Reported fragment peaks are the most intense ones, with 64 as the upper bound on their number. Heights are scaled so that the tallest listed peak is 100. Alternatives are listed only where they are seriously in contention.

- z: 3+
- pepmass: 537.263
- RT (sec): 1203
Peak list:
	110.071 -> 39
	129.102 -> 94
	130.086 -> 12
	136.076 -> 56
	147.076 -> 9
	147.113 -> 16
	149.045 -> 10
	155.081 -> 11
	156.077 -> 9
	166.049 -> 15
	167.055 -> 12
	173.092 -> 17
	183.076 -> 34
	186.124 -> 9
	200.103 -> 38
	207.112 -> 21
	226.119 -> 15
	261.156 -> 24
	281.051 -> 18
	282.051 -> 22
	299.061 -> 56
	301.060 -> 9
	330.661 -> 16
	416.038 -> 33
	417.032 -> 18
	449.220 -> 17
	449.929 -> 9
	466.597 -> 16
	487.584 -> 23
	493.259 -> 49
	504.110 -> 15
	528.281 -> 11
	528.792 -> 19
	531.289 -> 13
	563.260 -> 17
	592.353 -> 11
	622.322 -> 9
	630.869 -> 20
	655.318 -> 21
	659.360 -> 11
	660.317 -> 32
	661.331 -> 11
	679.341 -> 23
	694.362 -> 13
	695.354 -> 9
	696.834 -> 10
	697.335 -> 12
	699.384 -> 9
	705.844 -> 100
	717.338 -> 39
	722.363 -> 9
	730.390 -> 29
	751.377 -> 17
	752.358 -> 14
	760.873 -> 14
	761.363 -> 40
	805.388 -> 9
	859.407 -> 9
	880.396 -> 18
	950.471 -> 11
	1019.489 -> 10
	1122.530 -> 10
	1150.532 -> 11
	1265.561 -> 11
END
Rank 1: AQTTRTAYGPNGMNK
Estimated confidence: almost certain
PTMs: none
Monoisotopic mass: 1608.7678 Da
Bond coverage: 9 of 14
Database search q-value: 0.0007
Source protein: T-complex protein 1 subunit theta (CCT8, P50990)
Residues: 40-54
Organism: Homo sapiens
Peaks accounted for:
ion	m/z
y(1) +K	147.113
y(2) +N	261.156
y(4) +GM	449.220
y(5) +N	563.260
y(6) +P	660.317
y(6)++	330.661
y(7) +G	717.338
y(8) +Y	880.396
y(12)++	655.318
y(13)++ +T	705.844
b(2) +AQ	200.103
b(7)	730.390
b(9) +YG	950.471
y(1)-H2O	129.102
y(1)-NH3	130.086
y(13)-H2O++	696.834
y(13)-NH3++	697.335
y(14)-H2O++	760.873
y(14)-NH3++	761.363
b(2)-NH3	183.076
parent++	805.388
GP internal	155.081
TA internal	173.092
immonium Y	136.076

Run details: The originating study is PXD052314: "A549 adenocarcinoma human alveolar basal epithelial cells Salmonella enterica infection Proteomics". The study's record names Escherichia coli and Homo sapiens. Recorded for this sample: strain: A549; material: cells. Digestion: none; peptides measured without protease treatment. Acquired on Orbitrap Exploris 480 with HCD.